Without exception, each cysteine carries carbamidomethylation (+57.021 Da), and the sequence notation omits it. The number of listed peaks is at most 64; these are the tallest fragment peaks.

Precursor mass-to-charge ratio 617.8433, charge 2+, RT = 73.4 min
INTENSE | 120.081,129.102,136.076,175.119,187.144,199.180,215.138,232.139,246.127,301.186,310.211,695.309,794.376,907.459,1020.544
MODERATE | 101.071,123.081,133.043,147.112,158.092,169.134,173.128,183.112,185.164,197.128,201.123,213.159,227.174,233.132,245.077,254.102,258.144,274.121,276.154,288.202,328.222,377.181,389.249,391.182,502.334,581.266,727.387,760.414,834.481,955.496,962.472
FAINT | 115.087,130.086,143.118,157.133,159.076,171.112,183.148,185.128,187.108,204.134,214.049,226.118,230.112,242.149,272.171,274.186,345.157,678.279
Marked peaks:
y1	175.119
y2	232.139
y5	581.266
y6	695.309
y7	794.376
y8	907.459
y9	1020.544
b2	215.138
b3	328.222
y1-NH3	158.092
y6-NH3	678.279
b2-H2O	197.128
b3-H2O	310.211
a2	187.144
int IV-CO	185.164
int II-CO	199.180
int IV	213.159
int II	227.174
Imm-Y	136.076
Best candidate: LTIIVNAYN[+0.9840]GR
Probability: 98%
PTMs: deamidation on N9
Molecular formula: C55H91N15O17
Explained intensity: 51%
Backbone bonds with an ion: 7 of 10
Observed mass: 1233.672 Da
Residues the ladder does not order: L1-T2, A7-N9

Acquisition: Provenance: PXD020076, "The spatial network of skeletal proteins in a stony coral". Material from Stylophora pistillata was analysed. Experimental condition: material: skeleton (cleaned skeletal powder); treatment: BS3 cross-linking; extract: EDTA-insoluble skeletal organic matrix. The protease used was trypsin. Mass spectrometer: Q Exactive HF.